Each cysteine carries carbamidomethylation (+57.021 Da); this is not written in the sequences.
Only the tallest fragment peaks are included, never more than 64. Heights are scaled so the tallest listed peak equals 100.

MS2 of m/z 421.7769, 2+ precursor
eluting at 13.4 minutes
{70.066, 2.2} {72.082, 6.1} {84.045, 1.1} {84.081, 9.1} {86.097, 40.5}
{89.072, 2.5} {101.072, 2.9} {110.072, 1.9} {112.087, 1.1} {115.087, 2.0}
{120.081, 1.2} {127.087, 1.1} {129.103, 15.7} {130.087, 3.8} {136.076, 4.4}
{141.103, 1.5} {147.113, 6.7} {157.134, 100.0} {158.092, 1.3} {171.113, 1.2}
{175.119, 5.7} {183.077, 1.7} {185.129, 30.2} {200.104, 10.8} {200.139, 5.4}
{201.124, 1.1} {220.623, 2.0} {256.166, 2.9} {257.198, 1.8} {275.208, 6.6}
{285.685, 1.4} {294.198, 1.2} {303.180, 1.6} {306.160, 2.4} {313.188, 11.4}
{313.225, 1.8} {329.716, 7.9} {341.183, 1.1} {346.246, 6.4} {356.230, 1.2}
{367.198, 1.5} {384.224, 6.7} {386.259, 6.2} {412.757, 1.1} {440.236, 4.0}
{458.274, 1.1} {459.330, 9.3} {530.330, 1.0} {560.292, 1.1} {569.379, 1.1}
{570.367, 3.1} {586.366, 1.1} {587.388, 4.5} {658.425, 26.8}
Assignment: AIAQLAKK
Match confidence: 99%
Mods: none | Molecular formula: C38H71N11O10 | Error: +0.8 ppm | Share of listed intensity explained: 86% | Bonds covered: 7 of 7 | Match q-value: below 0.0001
Peak identities: imm(Q-NH3) = 84.045, imm(K-NH3) = 84.081, imm(L/I) = 86.097, imm(Q) = 101.072, y1-H2O = 129.103, y1-NH3 = 130.087, y1 = 147.113, a2 = 157.134, b2 = 185.129, internal AQ = 200.104, internal AK = 200.139, b3 = 256.166, y2-H2O = 257.198, y2 = 275.208, y5-NH3 2+ = 285.685, y5 2+ = 294.198, internal IAQ = 313.188, internal LAK = 313.225, y6 2+ = 329.716, y3 = 346.246, a4 = 356.230, b4-NH3 = 367.198, b4 = 384.224, y7 2+ = 386.259, y4 = 459.330, y5-NH3 = 570.367, y5 = 587.388, y6 = 658.425

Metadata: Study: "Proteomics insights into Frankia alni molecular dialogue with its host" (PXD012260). Sample source (organism): Frankia alni ACN14a. Experimental condition: strain: ACN14a. Digestion was done with trypsin. Instrument for these spectra: Q Exactive.